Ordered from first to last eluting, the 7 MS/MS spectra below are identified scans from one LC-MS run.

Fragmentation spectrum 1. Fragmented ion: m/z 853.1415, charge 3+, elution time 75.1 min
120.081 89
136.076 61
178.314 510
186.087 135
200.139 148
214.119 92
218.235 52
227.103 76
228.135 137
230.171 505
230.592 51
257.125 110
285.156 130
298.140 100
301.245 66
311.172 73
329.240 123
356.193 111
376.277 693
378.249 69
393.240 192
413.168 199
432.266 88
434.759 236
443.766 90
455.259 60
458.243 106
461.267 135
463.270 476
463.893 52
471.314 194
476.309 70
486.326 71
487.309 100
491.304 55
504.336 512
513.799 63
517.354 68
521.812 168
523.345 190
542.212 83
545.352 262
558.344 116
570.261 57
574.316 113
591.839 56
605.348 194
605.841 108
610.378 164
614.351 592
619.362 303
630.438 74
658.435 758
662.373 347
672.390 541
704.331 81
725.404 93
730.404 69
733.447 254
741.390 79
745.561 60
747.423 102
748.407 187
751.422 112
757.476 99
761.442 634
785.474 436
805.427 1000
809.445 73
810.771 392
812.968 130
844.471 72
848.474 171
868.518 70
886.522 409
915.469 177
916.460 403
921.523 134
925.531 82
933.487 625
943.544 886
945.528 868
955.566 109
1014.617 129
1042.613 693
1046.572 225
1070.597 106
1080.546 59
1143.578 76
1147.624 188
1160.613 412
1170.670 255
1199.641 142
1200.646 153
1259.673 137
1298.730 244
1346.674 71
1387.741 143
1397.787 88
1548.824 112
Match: (tmt)-AGISNLTGVQGAVNIQGEDQK(tmt) - very high, 99%
Elemental formula: C103[13C]8H187N29[15N]2O37 | Mass error: +4.4 ppm | Cleavages seen: 17 of 20
Peak annotations: 376.277 y1 | 504.336 y2 | 619.362 y3 | 748.407 y4 | 805.427 y5 | 933.487 y6 | 1046.572 y7 | 1160.613 y8 | 1259.673 y9 | 1387.741 y11 | 471.314 b3 | 558.344 b4 | 672.390 b5 | 785.474 b6 | 886.522 b7 | 943.544 b8 | 1042.613 b9 | 1170.670 b10 | 1298.730 b12 | 1397.787 b13 | 486.326 y2-H2O | 487.309 y2-NH3 | 915.469 y6-H2O | 916.460 y6-NH3 | 458.243 y6-H2O++ | 1143.578 y8-NH3 | 868.518 b7-H2O | 925.531 b8-H2O | 757.476 a6 | 1014.617 a9 | 186.087 internal QG | 200.139 internal NL-CO | 214.119 internal VN | 228.135 internal NL | 257.125 internal QGA | 285.156 internal GVQ | 356.193 internal NIQ | 455.259 internal VNIQ | 230.171 whole tag

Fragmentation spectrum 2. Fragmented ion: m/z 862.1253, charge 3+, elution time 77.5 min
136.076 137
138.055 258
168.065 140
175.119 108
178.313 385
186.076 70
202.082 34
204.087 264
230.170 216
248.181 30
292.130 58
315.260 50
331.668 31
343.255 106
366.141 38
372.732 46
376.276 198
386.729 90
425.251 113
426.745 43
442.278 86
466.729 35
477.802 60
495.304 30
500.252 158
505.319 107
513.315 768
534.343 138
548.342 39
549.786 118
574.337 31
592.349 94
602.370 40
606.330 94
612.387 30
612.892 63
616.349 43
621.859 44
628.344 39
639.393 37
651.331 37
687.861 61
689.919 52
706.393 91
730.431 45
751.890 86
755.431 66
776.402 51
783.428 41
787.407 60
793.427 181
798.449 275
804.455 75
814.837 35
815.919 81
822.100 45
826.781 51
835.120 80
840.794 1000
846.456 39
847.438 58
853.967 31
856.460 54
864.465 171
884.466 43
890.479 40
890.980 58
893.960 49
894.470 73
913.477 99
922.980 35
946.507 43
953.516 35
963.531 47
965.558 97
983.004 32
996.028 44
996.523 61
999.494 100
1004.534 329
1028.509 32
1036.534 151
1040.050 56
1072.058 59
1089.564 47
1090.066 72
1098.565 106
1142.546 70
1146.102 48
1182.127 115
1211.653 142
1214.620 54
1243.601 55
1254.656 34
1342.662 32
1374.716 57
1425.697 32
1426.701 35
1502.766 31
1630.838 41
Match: (tmt)-ISGERPIIM(ox)VTNDDGIDAPGLR - very high, 99%
Elemental formula: C107[13C]4H187N30[15N]O37S | Mass error: +0.4 ppm | Cleavages seen: 14 of 21
Peak annotations: 175.119 y1 | 442.278 y4 | 513.315 y5 | 628.344 y6 | 798.449 y8 | 913.477 y9 | 1028.509 y10 | 1142.546 y11 | 1243.601 y12 | 1342.662 y13 | 343.255 b1 | 616.349 b4 | 386.729 b5++ | 548.342 b8++ | 621.859 b9++ | 893.960 b14++ | 1036.534 b17++ | 1072.058 b18++ | 425.251 y4-NH3 | 1425.697 y14-CH4SO | 755.431 b5-NH3 | 426.745 b6-NH3++ | 965.558 b7-NH3 | 315.260 a1 | 840.794 p-CH4SO+++ | 230.170 whole tag | 894.470 b14++ isotope | 1426.701 y14-CH4SO isotope

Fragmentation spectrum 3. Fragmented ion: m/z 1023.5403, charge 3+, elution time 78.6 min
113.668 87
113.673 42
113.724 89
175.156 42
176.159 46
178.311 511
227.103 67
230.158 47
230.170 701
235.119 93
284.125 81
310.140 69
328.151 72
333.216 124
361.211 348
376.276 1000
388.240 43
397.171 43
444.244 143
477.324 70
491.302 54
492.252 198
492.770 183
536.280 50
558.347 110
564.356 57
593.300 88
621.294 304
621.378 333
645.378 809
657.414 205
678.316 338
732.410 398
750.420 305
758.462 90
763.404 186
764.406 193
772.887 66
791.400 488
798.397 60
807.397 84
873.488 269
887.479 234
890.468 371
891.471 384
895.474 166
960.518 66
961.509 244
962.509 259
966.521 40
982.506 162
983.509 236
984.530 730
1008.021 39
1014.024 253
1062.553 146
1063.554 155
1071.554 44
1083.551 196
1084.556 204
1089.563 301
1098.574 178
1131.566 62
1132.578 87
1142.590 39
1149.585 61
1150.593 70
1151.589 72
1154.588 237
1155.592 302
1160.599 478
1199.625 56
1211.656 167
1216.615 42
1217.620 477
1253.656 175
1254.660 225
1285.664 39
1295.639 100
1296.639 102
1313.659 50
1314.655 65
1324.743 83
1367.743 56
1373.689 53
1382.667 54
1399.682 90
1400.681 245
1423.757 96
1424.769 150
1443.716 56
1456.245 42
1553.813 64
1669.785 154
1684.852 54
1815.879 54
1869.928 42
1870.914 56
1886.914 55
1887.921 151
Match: (tmt)-SAGIVTDSEAGPETSLLLNPHEGSTK(tmt) - very high, 99%
Elemental formula: C126[13C]8H220N32[15N]2O47 | Mass error: -2.9 ppm | Cleavages seen: 20 of 25
Peak annotations: 376.276 y1 | 477.324 y2 | 564.356 y3 | 621.378 y4 | 750.420 y5 | 887.479 y6 | 444.244 y6++ | 984.530 y7 | 492.770 y7++ | 1098.574 y8 | 1211.656 y9 | 1324.743 y10 | 388.240 b2 | 558.347 b4 | 657.414 b5 | 758.462 b6 | 873.488 b7 | 960.518 b8 | 1089.563 b9 | 1160.599 b10 | 1217.620 b11 | 1443.716 b13 | 230.158 y2-H2O++ | 732.410 y5-H2O | 966.521 y7-H2O | 1071.554 b9-H2O | 1142.590 b10-H2O | 1151.589 b21-NH3++ | 284.125 internal GPE | 310.140 internal PET-H2O | 328.151 internal PET | 230.170 whole tag
Further peaks fit a co-eluting peptide: (tmt)-MMEGIVATSYSPGDK(tmt), charge 2, m/z 1022.53; its peaks: 491.302 y2 | 492.252 b2 | 621.294 b3 | 645.378 y4 | 678.316 b4 | 791.400 b5 | 890.468 b6 | 895.474 y6 | 961.509 b7 | 982.506 y7 | 1062.553 b8 | 1083.551 y8 | 1149.585 b9 | 1154.588 y9 | 1253.656 y10 | 1399.682 b11 | 1423.757 y12

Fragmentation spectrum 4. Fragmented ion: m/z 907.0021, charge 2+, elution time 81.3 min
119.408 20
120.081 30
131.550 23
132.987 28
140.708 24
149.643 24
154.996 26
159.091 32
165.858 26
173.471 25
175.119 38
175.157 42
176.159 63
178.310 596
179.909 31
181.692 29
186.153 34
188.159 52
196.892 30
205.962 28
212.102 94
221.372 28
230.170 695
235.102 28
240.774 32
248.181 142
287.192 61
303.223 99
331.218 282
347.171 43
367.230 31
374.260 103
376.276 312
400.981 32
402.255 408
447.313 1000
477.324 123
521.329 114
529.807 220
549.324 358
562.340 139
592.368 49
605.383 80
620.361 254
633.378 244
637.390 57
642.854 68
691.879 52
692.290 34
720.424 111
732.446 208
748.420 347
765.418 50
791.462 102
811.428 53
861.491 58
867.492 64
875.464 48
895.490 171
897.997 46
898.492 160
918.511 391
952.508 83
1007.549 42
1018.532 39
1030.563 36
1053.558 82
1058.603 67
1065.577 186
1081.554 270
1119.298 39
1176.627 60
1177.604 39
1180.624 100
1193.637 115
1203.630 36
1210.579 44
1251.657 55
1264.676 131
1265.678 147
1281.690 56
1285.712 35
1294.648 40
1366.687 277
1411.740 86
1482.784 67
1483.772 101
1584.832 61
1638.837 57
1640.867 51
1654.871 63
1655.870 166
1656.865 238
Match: (tmt)-TAFAQFGEVADAK(tmt) - very high, 99%
Elemental formula: C77[13C]8H131N17[15N]2O24 | Mass error: +4.0 ppm | Cleavages seen: 12 of 12 | Species: Arabidopsis thaliana
Peak annotations: 376.276 y1 | 447.313 y2 | 562.340 y3 | 633.378 y4 | 732.446 y5 | 861.491 y6 | 918.511 y7 | 1065.577 y8 | 1193.637 y9 | 1264.676 y10 | 1411.740 y11 | 1482.784 y12 | 331.218 b1 | 402.255 b2 | 549.324 b3 | 620.361 b4 | 748.420 b5 | 895.490 b6 | 952.508 b7 | 1081.554 b8 | 1180.624 b9 | 1251.657 b10 | 1366.687 b11 | 303.223 a1 | 374.260 a2 | 521.329 a3 | 592.368 a4 | 720.424 a5 | 867.492 a6 | 1053.558 a8 | 897.997 p-H2O++ | 898.492 p-NH3++ | 347.171 internal FAQ | 120.081 immonium F | 230.170 whole tag | 1265.678 y10 isotope

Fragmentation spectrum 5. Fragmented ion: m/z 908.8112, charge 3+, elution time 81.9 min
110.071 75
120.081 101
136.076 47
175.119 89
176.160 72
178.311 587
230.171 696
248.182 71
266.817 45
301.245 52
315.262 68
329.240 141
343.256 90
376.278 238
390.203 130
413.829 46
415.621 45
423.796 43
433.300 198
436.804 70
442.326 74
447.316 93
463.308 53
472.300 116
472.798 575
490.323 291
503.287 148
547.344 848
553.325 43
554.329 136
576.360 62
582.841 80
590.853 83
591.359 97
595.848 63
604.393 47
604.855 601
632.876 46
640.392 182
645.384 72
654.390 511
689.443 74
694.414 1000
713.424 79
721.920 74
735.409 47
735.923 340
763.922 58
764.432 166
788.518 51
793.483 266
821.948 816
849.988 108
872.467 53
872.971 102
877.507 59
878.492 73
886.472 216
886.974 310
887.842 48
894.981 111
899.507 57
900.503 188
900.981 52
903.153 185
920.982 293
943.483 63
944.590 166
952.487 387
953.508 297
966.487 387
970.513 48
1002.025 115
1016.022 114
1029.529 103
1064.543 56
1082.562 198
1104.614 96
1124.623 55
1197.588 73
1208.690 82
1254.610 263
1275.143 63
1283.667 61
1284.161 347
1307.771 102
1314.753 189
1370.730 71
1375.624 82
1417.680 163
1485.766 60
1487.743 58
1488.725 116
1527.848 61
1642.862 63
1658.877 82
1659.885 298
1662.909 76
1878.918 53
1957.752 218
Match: (tmt)-IEK(tmt)DYTVYGDEC(cam)VFGGGK(tmt) - very high, 99%
Elemental formula: C114[13C]12H193N24[15N]3O37S | Mass error: +1.2 ppm | Cleavages seen: 16 of 17
Peak annotations: 376.278 y1 | 433.300 y2 | 490.323 y3 | 547.344 y4 | 694.414 y5 | 793.483 y6 | 953.508 y7 | 1082.562 y8 | 1197.588 y9 | 1254.610 y10 | 1417.680 y11 | 343.256 b1 | 472.300 b2 | 944.590 b4 | 472.798 b4++ | 554.329 b5++ | 604.855 b6++ | 1307.771 b7 | 654.390 b7++ | 735.923 b8++ | 1527.848 b9 | 764.432 b9++ | 821.948 b10++ | 886.472 b11++ | 966.487 b12++ | 1016.022 b13++ | 1064.543 y8-H2O | 595.848 b6-H2O++ | 645.384 b7-H2O++ | 315.262 a1 | 120.081 immonium F | 136.076 immonium Y | 230.171 whole tag | 886.974 b11++ isotope

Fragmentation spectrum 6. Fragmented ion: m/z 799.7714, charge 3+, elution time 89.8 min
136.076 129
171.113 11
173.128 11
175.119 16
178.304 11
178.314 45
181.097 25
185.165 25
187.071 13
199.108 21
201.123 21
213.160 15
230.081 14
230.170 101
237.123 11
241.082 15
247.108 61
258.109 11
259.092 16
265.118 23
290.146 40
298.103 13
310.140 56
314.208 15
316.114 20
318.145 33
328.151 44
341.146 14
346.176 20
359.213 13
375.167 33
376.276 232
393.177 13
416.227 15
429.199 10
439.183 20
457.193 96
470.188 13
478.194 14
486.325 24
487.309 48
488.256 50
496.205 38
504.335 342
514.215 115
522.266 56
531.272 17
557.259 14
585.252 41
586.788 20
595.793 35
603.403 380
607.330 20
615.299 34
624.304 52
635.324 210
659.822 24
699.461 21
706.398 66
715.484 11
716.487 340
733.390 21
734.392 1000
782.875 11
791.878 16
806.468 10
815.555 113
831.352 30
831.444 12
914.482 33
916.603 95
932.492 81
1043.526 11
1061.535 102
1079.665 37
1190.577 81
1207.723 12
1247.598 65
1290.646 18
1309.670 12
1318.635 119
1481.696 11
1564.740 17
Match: (tmt)-EEFVPTEEGAYTVIVQK(tmt) - very high, 99%
Elemental formula: C104[13C]8H175N21[15N]2O34 | Mass error: +1.8 ppm | Cleavages seen: 16 of 16
Peak annotations: 376.276 y1 | 504.335 y2 | 603.403 y3 | 716.487 y4 | 815.555 y5 | 916.603 y6 | 1079.665 y7 | 1207.723 y9 | 359.213 b1 | 488.256 b2 | 635.324 b3 | 734.392 b4 | 831.444 b5 | 932.492 b6 | 1061.535 b7 | 1190.577 b8 | 1247.598 b9 | 1318.635 b10 | 1481.696 b11 | 486.325 y2-H2O | 487.309 y2-NH3 | 699.461 y4-NH3 | 914.482 b6-H2O | 1043.526 b7-H2O | 1564.740 b12-H2O | 607.330 a3 | 706.398 a4 | 1290.646 a10 | 171.113 internal PT-CO | 173.128 internal TV-CO | 181.097 internal PT-H2O | 185.165 internal VI-CO | 187.071 internal EG | 199.108 internal PT | 201.123 internal TV | 213.160 internal VI | 237.123 internal YT-CO | 241.082 internal EE-H2O | 247.108 internal YT-H2O | 258.109 internal EGA | 259.092 internal EE | 265.118 internal YT | 298.103 internal EEG-H2O | 310.140 internal PTE-H2O | 314.208 internal TVI | 316.114 internal EEG | 328.151 internal PTE | 393.177 internal GAYT | 457.193 internal PTEE | 514.215 internal PTEEG | 585.252 internal PTEEGA | 136.076 immonium Y | 230.170 whole tag

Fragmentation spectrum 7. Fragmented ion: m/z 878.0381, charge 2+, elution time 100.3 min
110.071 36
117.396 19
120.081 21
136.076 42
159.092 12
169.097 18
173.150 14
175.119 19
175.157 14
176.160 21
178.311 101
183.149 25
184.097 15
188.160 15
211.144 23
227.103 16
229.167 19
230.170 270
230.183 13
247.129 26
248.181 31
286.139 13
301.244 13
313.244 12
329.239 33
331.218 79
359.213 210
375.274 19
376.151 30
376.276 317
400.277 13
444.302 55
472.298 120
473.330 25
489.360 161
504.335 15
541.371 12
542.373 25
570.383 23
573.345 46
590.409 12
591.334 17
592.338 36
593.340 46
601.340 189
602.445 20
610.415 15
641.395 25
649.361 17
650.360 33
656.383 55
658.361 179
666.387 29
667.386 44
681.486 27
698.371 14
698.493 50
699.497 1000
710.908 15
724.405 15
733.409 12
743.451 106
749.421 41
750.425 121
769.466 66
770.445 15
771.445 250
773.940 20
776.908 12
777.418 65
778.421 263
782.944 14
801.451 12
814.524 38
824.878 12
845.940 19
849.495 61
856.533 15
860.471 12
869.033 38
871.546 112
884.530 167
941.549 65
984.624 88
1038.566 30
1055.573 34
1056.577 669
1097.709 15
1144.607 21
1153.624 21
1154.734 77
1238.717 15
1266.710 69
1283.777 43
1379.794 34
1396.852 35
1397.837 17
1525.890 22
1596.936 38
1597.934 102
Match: (tmt)-ELEGLLGDPLLK(tmt) - very high, 99%
Elemental formula: C75[13C]8H141N15[15N]2O23 | Mass error: +1.2 ppm | Cleavages seen: 11 of 11
Peak annotations: 376.276 y1 | 489.360 y2 | 602.445 y3 | 699.497 y4 | 814.524 y5 | 871.546 y6 | 984.624 y7 | 1097.709 y8 | 1154.734 y9 | 1283.777 y10 | 1396.852 y11 | 359.213 b1 | 472.298 b2 | 601.340 b3 | 658.361 b4 | 771.445 b5 | 884.530 b6 | 941.549 b7 | 1056.577 b8 | 1153.624 b9 | 1266.710 b10 | 1379.794 b11 | 681.486 y4-H2O | 1038.566 b8-H2O | 331.218 a1 | 444.302 a2 | 573.345 a3 | 743.451 a5 | 856.533 a6 | 1238.717 a10 | 869.033 p-H2O++ | 183.149 internal PL-CO | 211.144 internal PL | 286.139 internal LGD | 230.170 whole tag

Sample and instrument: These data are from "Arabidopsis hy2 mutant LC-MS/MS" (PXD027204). Sample source (organism): Arabidopsis thaliana. Seedlings lysed in urea/SDS buffer, FASP digestion, TMT6 labelling, offline pre-fractionation on Ultimate 3000, nano-LC-MS/MS on Orbitrap Fusion Lumos with EASY-nLC; Proteome Discoverer 2.1 and Scaffold Q+. Sample details: strain: Col-4; material: seedlings; genotype: wild type; medium: half-strength Murashige and Skoog, 1% sucrose, agar; fraction: 5. The proteins were cleaved with trypsin. The instrument in this experiment was Orbitrap Fusion Lumos; ions were fragmented by HCD.